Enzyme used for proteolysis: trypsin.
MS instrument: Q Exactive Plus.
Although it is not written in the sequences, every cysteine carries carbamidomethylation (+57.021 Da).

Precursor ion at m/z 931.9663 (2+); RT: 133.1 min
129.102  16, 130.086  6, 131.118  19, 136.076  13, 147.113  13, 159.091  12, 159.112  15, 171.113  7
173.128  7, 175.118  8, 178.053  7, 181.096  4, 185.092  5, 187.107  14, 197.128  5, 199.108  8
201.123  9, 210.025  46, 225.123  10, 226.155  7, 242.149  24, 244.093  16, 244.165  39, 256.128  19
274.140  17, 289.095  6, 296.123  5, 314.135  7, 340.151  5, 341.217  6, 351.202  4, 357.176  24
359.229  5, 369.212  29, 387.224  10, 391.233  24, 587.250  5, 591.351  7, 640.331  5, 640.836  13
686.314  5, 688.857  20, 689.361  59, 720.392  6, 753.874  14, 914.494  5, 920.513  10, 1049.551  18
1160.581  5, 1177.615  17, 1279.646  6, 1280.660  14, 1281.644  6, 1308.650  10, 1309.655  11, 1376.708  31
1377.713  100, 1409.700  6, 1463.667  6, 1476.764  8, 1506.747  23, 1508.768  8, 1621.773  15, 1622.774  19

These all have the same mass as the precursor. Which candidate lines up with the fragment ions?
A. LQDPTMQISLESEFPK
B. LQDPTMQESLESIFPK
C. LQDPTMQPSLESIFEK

Pick B, LQDPTMQESLESIFPK.

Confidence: 0.99
Peak labels:
- y2, 244.17
- b2, 242.15
- y3, 391.23
- b3, 357.18
- y13, 1506.75
- y14 isotope, 1622.77
- y9, 1049.55
- y10, 1177.62
- y1-18, 129.10
- y14, 1621.77
- y13^2+, 753.87
- y1, 147.11
- y11 isotope, 1309.66
- b2-17, 225.12
- y8, 920.51
- y11, 1308.65
- y5, 591.35
- y2-18, 226.16
- internal-DPT, 314.14
- y12, 1409.70
- y6, 720.39
- y1-17, 130.09
- b6, 686.31
- b3-17, 340.15
- y10-17, 1160.58
- internal-PTMQE, 587.25
- internal-DPT-18, 296.12
Likely also present: SVSIVPPAYYAHLAAFR (2+), giving y1 175.12, b2 187.11, b3 274.14, b4 387.22, b9 914.49, y12 1376.71